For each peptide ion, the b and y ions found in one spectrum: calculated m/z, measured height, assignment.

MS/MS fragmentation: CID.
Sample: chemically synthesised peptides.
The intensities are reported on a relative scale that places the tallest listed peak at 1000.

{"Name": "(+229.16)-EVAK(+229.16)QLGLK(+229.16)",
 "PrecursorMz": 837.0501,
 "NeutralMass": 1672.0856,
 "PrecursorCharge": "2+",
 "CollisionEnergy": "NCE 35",
 "peakList": [[330.236, 10, "y4++"], [359.213, 430, "b1"], [376.276, 750, "y1"], [443.792, 70, "b4++"], [458.281, 290, "b2"], [489.360, 220, "y2"], [507.821, 120, "b5++"], [529.318, 260, "b3"], [546.381, 1000, "y3"], [564.363, 90, "b6++"], [572.895, 210, "y6++"], [592.874, 300, "b7++"], [608.413, 290, "y7++"], [649.416, 300, "b8++"], [657.947, 990, "y8++"], [659.465, 710, "y4"], [787.524, 560, "y5"], [886.576, 670, "b4"], [1014.635, 830, "b5"], [1127.719, 760, "b6"], [1144.782, 400, "y6"], [1184.740, 400, "b7"], [1215.819, 430, "y7"], [1297.824, 700, "b8"], [1314.887, 430, "y8"]]}

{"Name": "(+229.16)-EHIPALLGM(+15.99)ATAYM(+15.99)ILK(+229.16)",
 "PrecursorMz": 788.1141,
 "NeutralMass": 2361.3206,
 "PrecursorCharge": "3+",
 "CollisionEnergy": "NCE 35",
 "peakList": [[248.639, 10, "b2++"], [359.213, 20, "b1"], [375.243, 30, "y4++"], [376.276, 390, "y1"], [389.226, 40, "b5++"], [445.768, 90, "b6++"], [456.775, 60, "y5++"], [489.360, 480, "y2"], [496.272, 30, "b2"], [502.311, 60, "b7++"], [530.821, 90, "b8++"], [542.817, 70, "y7++"], [578.336, 30, "y8++"], [602.444, 280, "y3"], [604.339, 180, "b9++"], [609.356, 180, "b3"], [639.858, 220, "b10++"], [651.854, 30, "y9++"], [680.364, 70, "y10++"], [690.381, 140, "b11++"], [706.409, 10, "b4"], [725.900, 180, "b12++"], [736.906, 40, "y11++"], [749.479, 270, "y4"], [777.446, 20, "b5"], [793.448, 30, "y12++"], [807.432, 270, "b13++"], [877.493, 110, "y14++"], [880.949, 480, "b14++"], [890.530, 70, "b6"], [912.543, 440, "y5"], [937.491, 820, "b15++"], [983.580, 160, "y6"], [994.033, 1000, "b16++"], [1002.565, 40, "y16++"], [1003.614, 100, "b7"], [1060.635, 30, "b8"], [1084.627, 140, "y7"], [1155.665, 50, "y8"], [1207.671, 20, "b9"], [1278.708, 30, "b10"], [1302.700, 10, "y9"], [1359.721, 40, "y10"], [1379.755, 20, "b11"], [1450.793, 20, "b12"]]}

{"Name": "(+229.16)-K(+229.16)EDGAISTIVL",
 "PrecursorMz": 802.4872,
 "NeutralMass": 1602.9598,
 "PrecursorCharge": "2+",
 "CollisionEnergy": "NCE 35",
 "peakList": [[480.282, 40, "b5++"], [536.824, 100, "b6++"], [580.340, 80, "b7++"], [630.864, 390, "b8++"], [687.406, 520, "b9++"], [716.455, 10, "y7"], [736.940, 1000, "b10++"], [831.498, 120, "b3"], [959.556, 20, "b5"], [1072.640, 40, "b6"], [1159.672, 10, "b7"], [1260.720, 10, "b8"], [1373.804, 10, "b9"]]}

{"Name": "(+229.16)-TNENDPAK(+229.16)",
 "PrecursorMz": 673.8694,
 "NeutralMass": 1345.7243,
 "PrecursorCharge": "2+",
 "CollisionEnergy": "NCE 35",
 "peakList": [[331.218, 10, "b1"], [376.276, 110, "y1"], [445.261, 20, "b2"], [447.313, 10, "y2"], [544.366, 910, "y3"], [574.303, 50, "b3"], [659.393, 10, "y4"], [688.346, 20, "b4"], [773.435, 30, "y5"], [803.373, 1000, "b5"], [902.478, 10, "y6"], [971.463, 30, "b7"], [1016.521, 20, "y7"]]}

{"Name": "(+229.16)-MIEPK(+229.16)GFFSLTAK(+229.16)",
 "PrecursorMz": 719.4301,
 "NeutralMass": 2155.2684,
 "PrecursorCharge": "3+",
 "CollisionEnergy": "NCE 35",
 "peakList": [[361.211, 218, "b1"], [376.276, 182, "y1"], [447.313, 218, "y2"], [448.276, 36, "y6++"], [474.295, 182, "b2"], [529.328, 218, "b5++"], [548.361, 400, "y3"], [557.838, 127, "b6++"], [603.337, 746, "b3"], [631.373, 455, "b7++"], [661.445, 200, "y4"], [700.390, 36, "b4"], [704.907, 473, "b8++"], [728.950, 36, "y9++"], [748.477, 746, "y5"], [777.476, 1000, "y10++"], [804.965, 400, "b10++"], [841.998, 200, "y11++"], [855.489, 345, "b11++"], [891.007, 127, "b12++"], [895.545, 236, "y6"], [898.540, 527, "y12++"], [1042.613, 55, "y7"], [1099.635, 109, "y8"]]}

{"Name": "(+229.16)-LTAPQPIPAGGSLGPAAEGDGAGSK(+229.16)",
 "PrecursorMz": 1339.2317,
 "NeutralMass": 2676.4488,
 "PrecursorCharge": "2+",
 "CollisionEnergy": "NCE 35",
 "peakList": [[444.302, 100, "b2"], [463.308, 30, "y2"], [515.339, 250, "b3"], [520.329, 60, "y3"], [591.366, 20, "y4"], [612.392, 30, "b4"], [648.388, 650, "y5"], [740.450, 380, "b5"], [763.415, 40, "y6"], [820.436, 220, "y7"], [837.503, 60, "b6"], [864.442, 90, "y18++"], [949.479, 110, "y8"], [950.587, 700, "b7"], [969.510, 80, "y20++"], [1020.516, 100, "y9"], [1082.066, 210, "y22++"], [1091.553, 30, "y10"], [1117.584, 60, "y23++"], [1118.677, 110, "b9"], [1168.108, 10, "y24++"], [1175.699, 50, "b10"], [1188.606, 210, "y11"], [1232.720, 60, "b11"], [1245.627, 350, "y12"], [1319.752, 40, "b12"], [1358.711, 60, "y13"], [1432.836, 140, "b13"], [1445.743, 70, "y14"], [1489.858, 100, "b14"], [1502.765, 70, "y15"], [1559.786, 160, "y16"], [1586.910, 10, "b15"], [1630.823, 40, "y17"], [1657.948, 60, "b16"], [1727.876, 1000, "y18"], [1728.985, 550, "b17"], [1840.960, 20, "y19"], [1858.027, 90, "b18"], [1915.049, 10, "b19"], [1938.013, 240, "y20"]]}

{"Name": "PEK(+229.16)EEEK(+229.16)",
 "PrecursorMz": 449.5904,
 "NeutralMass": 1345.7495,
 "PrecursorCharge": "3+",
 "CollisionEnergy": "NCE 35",
 "peakList": [[188.642, 10, "y1++"], [227.103, 140, "b2"], [253.163, 20, "y2++"], [292.684, 370, "b3++"], [317.684, 30, "y3++"], [357.205, 340, "b4++"], [376.276, 590, "y1"], [382.205, 60, "y4++"], [421.727, 610, "b5++"], [486.248, 210, "b6++"], [505.318, 600, "y2"], [560.834, 1000, "y5++"], [584.361, 70, "b3"], [625.356, 340, "y6++"], [634.361, 300, "y3"], [713.403, 20, "b4"], [763.404, 120, "y4"], [842.446, 10, "b5"]]}

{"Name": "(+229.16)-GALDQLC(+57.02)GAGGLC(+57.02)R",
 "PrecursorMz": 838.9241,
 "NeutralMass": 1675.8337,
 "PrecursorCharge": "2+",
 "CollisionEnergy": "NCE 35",
 "peakList": [[287.192, 60, "b1"], [358.229, 110, "b2"], [448.234, 10, "y3"], [471.313, 130, "b3"], [505.255, 20, "y4"], [562.277, 70, "y5"], [586.340, 1000, "b4"], [603.771, 20, "y11++"], [633.314, 30, "y6"], [690.335, 120, "y7"], [714.398, 200, "b5"], [827.482, 110, "b6"], [850.366, 140, "y8"], [963.450, 120, "y9"], [987.513, 110, "b7"], [1044.535, 60, "b8"], [1091.508, 870, "y10"], [1115.572, 130, "b9"], [1172.593, 60, "b10"], [1206.535, 170, "y11"], [1229.615, 60, "b11"], [1319.620, 90, "y12"], [1342.699, 60, "b12"], [1390.657, 40, "y13"], [1502.729, 50, "b13"]]}

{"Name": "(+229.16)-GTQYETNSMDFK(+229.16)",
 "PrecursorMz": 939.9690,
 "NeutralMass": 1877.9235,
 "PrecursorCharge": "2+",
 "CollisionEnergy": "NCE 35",
 "peakList": [[287.192, 20, "b1"], [376.276, 130, "y1"], [388.239, 40, "b2"], [516.298, 130, "b3"], [523.344, 1000, "y2"], [638.371, 100, "y3"], [679.361, 120, "b4"], [769.412, 60, "y4"], [808.404, 280, "b5"], [856.444, 140, "y5"], [909.452, 140, "b6"], [970.487, 110, "y6"], [1023.494, 140, "b7"], [1071.534, 270, "y7"], [1110.526, 80, "b8"], [1200.577, 110, "y8"], [1241.567, 80, "b9"], [1356.594, 910, "b10"], [1363.640, 120, "y9"], [1491.699, 40, "y10"], [1503.662, 110, "b11"], [1592.746, 20, "y11"]]}

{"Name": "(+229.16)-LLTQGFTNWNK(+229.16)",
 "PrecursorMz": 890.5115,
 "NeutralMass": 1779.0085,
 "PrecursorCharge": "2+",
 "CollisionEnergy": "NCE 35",
 "peakList": [[343.254, 530, "b1"], [376.276, 320, "y1"], [456.338, 620, "b2"], [490.319, 360, "y2"], [557.386, 460, "b3"], [676.398, 330, "y3"], [685.445, 540, "b4"], [719.388, 20, "y10++"], [742.466, 450, "b5"], [790.441, 390, "y4"], [990.582, 240, "b7"], [1038.557, 300, "y6"], [1095.578, 1000, "y7"], [1104.625, 270, "b8"], [1223.637, 440, "y8"], [1290.704, 250, "b9"], [1324.685, 840, "y9"], [1404.747, 300, "b10"], [1437.769, 530, "y10"]]}

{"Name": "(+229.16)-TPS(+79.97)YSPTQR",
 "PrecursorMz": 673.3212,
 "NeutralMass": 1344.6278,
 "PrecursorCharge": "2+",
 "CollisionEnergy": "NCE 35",
 "peakList": [[303.178, 170, "y2"], [331.218, 690, "b1"], [376.190, 50, "y6++"], [404.225, 30, "y3"], [428.271, 40, "b2"], [459.689, 20, "y7++"], [501.278, 1000, "y4"], [588.310, 440, "y5"], [595.269, 100, "b3"], [751.373, 860, "y6"], [758.332, 30, "b4"], [845.364, 220, "b5"], [918.372, 480, "y7"], [942.417, 20, "b6"], [1015.424, 380, "y8"], [1043.465, 20, "b7"], [1171.523, 70, "b8"]]}

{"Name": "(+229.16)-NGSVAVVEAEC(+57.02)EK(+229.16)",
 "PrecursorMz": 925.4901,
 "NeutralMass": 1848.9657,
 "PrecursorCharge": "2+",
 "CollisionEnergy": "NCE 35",
 "peakList": [[344.213, 120, "b1"], [376.276, 250, "y1"], [401.235, 100, "b2"], [488.267, 430, "b3"], [505.318, 120, "y2"], [587.335, 500, "b4"], [658.372, 890, "b5"], [665.349, 520, "y3"], [757.441, 880, "b6"], [794.392, 250, "y4"], [856.509, 570, "b7"], [865.429, 720, "y5"], [985.552, 510, "b8"], [994.471, 650, "y6"], [1056.589, 190, "b9"], [1093.540, 1000, "y7"], [1185.631, 270, "b10"], [1192.608, 420, "y8"], [1263.645, 640, "y9"], [1345.662, 60, "b11"], [1362.714, 160, "y10"], [1449.746, 70, "y11"], [1474.704, 160, "b12"], [1506.767, 150, "y12"]]}

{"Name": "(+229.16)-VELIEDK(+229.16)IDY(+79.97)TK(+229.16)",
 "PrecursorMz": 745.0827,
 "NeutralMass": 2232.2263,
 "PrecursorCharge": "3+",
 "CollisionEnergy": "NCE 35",
 "peakList": [[329.239, 100, "b1"], [360.680, 10, "y3++"], [376.276, 420, "y1"], [458.281, 180, "b2"], [474.736, 40, "y5++"], [477.323, 70, "y2"], [571.365, 150, "b3"], [643.392, 280, "b7++"], [653.365, 1000, "y6++"], [684.449, 150, "b4"], [699.934, 800, "b8++"], [710.878, 200, "y7++"], [720.353, 450, "y3"], [757.448, 340, "b9++"], [775.399, 50, "y8++"], [813.492, 150, "b5"], [831.941, 110, "y9++"], [835.380, 240, "y4"], [878.962, 110, "b10++"], [888.483, 140, "y10++"], [928.519, 580, "b6"], [929.486, 360, "b11++"], [948.464, 80, "y5"], [953.005, 60, "y11++"]]}

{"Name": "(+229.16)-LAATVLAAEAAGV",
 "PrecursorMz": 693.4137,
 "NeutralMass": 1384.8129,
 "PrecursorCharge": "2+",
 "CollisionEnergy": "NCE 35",
 "peakList": [[317.182, 167, "y4"], [414.291, 167, "b2"], [446.225, 167, "y5"], [517.262, 167, "y6"], [588.299, 167, "y7"], [798.529, 667, "b6"], [869.566, 1000, "b7"], [940.603, 667, "b8"], [1069.646, 667, "b9"]]}